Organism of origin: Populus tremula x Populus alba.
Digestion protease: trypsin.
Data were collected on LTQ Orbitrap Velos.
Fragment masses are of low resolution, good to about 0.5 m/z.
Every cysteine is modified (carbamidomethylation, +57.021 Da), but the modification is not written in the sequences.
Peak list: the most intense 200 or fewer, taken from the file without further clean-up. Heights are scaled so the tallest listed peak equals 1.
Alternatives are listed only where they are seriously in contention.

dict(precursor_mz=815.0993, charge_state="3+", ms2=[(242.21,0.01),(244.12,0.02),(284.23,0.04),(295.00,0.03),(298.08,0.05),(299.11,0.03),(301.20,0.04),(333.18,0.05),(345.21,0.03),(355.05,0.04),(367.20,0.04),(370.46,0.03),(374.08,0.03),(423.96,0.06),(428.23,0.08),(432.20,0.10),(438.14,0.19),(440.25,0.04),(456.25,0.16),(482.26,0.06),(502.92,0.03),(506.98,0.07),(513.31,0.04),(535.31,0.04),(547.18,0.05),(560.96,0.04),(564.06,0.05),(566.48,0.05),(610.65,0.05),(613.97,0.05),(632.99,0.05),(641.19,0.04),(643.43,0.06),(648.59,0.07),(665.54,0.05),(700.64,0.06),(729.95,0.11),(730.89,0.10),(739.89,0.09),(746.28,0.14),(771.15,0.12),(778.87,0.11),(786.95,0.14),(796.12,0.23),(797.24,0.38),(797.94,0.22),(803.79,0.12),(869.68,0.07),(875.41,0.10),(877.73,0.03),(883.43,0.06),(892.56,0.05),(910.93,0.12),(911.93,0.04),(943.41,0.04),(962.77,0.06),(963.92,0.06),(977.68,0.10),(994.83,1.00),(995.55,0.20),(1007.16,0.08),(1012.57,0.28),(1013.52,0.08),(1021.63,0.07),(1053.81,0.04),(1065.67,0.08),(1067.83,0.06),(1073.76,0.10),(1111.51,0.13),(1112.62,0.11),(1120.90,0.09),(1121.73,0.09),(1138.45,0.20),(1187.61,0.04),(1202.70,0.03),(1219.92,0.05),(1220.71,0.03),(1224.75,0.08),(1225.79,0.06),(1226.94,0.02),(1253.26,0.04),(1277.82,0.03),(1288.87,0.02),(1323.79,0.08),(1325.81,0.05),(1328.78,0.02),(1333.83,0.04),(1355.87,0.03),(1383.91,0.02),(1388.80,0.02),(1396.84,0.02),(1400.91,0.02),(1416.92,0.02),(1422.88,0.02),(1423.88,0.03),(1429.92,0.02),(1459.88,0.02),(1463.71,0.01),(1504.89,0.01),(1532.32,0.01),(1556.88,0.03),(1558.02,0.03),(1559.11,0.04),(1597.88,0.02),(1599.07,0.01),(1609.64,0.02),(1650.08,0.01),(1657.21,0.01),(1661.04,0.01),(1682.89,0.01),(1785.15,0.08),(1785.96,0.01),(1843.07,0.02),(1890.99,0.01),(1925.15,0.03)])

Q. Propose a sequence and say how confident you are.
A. {"APEGTPAGGGLLVVIVHEAQDVEGK": "99%"}

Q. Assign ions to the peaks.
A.
b3: 298.08
y3: 333.18
b4: 355.05
a5: 428.23
y4: 432.20
b5-H2O or y8++: 438.14
b5: 456.25
b6-H2O: 535.31
y5: 547.18
b13++: 560.96
y7: 746.28
y8: 875.41
y18++: 910.93
y20++: 994.83
y9: 1012.57
y9 13C: 1013.52
b12: 1021.63
y22++: 1073.76
y10: 1111.51
y10 13C: 1112.62
b23++: 1120.90
y23++: 1138.45
y11: 1224.75
y11 13C: 1225.79
y12: 1323.79
y19: 1890.99